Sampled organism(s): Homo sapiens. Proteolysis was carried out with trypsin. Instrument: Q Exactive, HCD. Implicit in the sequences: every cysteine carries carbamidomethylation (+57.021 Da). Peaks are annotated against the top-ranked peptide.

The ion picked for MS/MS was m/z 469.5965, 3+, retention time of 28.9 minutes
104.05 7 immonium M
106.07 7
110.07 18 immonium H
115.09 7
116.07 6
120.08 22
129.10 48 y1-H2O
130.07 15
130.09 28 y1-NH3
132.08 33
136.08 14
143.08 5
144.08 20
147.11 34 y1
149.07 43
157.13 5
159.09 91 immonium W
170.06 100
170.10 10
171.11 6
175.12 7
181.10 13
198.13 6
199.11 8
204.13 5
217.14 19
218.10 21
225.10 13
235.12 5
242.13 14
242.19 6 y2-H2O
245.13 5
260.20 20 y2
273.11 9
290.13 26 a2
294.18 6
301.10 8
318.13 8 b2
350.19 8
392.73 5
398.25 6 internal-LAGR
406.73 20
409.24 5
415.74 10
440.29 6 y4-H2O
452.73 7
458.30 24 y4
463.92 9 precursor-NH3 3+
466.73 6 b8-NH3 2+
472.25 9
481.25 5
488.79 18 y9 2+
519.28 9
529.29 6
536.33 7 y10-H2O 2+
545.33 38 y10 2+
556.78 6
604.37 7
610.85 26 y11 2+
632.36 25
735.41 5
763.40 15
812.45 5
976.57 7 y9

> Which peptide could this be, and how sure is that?
WMLAGRPHPTLK
Confidence: high

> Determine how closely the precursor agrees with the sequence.
The error is +1.7 ppm relative to the theoretical m/z of 469.5957.